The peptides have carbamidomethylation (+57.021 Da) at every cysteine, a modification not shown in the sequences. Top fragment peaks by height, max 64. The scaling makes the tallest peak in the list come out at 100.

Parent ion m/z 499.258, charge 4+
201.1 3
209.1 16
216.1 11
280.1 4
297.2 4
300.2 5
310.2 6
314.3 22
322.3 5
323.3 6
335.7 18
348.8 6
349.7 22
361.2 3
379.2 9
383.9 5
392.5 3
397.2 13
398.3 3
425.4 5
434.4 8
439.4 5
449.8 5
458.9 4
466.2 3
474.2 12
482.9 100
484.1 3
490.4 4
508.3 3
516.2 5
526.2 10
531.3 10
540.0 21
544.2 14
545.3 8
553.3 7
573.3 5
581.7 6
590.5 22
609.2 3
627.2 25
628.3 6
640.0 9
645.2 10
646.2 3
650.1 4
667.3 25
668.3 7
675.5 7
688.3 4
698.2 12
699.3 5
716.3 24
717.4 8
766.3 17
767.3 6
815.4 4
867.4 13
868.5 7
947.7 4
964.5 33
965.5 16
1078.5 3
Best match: HATSFTAVTNPTVNSYKR
Estimated probability: 0.99
Elemental formula: C87H136N26O28 | Calculated monoisotopic mass: 1993.0017 Da | Intensity explained: 69% | Cleavages seen: 14 of 17 | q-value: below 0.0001 | Neutral mass: 1993.003 Da | Order not shown by the fragments: H1-A2, Y16-R18
Peak annotations: 466.2 y3 +YKR | 553.3 y4 +S | 667.3 y5 +N | 766.3 y6 +V | 867.4 y7 +T | 434.4 y7²⁺ | 964.5 y8 +P | 482.9 y8²⁺ | 1078.5 y9 +N | 540.0 y9²⁺ | 590.5 y10²⁺ +T | 640.0 y11²⁺ +V | 675.5 y12²⁺ +A | 209.1 b2 +HA | 310.2 b3 +T | 397.2 b4 +S | 544.2 b5 +F | 645.2 b6 +T | 716.3 b7 +A | 815.4 b8 +V | 458.9 b9²⁺ +T | 526.2 b5-H2O | 627.2 b6-H2O | 698.2 b7-H2O | 398.3 b4+i | 628.3 b6-H2O+i | 646.2 b6+i | 668.3 y5+i | 699.3 b7-H2O+i | 717.4 b7+i | 767.3 y6+i | 868.5 y7+i | 965.5 y8+i

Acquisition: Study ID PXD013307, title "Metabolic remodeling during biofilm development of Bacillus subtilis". Organism of origin: Bacillus subtilis subsp. subtilis NCIB 3610 = ATCC 6051 = DSM 10. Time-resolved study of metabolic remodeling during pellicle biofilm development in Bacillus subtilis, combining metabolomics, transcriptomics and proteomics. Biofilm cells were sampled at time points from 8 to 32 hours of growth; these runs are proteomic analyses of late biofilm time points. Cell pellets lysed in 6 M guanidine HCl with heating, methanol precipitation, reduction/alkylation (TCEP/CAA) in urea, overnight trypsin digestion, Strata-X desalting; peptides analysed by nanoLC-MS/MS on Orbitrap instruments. Conditions of this sample: strain: NCIB 3610; material: pellicle biofilm cells; time: 32 h. The proteins were cleaved with trypsin. Fragmentation = HCD. MS2 resolution: low (0.5 m/z tolerance).